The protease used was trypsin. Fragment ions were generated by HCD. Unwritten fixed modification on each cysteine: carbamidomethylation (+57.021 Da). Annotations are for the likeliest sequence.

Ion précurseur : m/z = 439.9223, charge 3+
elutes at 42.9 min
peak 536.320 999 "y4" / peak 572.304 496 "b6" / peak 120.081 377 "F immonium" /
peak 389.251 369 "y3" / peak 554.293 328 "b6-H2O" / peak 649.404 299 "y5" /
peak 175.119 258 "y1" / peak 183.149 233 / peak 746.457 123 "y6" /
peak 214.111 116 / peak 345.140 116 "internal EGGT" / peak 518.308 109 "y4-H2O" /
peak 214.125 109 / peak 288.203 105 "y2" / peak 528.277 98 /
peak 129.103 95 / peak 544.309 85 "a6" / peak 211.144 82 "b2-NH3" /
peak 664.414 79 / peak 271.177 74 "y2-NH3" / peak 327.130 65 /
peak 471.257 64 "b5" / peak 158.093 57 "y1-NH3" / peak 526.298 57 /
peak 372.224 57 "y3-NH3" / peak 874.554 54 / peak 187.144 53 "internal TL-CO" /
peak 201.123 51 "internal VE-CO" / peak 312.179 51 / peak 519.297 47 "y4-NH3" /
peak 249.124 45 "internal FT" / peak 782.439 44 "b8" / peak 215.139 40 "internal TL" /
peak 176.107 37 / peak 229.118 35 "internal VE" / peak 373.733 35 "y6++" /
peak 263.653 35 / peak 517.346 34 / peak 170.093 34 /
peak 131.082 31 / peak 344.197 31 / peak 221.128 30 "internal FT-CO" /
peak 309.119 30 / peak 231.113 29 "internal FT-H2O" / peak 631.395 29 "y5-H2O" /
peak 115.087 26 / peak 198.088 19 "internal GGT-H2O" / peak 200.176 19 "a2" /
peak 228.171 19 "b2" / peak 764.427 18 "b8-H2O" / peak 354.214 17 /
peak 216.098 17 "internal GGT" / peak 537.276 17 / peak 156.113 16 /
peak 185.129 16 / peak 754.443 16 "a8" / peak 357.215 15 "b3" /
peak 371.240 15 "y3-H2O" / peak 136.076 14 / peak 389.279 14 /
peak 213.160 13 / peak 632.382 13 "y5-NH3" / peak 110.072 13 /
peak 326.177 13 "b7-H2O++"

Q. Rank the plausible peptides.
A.
1) KVEGGTPLFTLR (99%)

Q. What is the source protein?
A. Dihydrolipoyllysine-residue succinyltransferase component of 2-oxoglutarate dehydrogenase complex, mitochondrial (DLST, P36957, Homo sapiens), residues 133 to 144.

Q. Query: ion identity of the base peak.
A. You are looking at y4 at m/z 536.320, which corresponds to the last 4 residues (FTLR), charge 1+.

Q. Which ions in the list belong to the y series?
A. y1, y2, y3, y4, y5 and y6.

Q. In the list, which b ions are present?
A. b2, b3, b5, b6 and b8.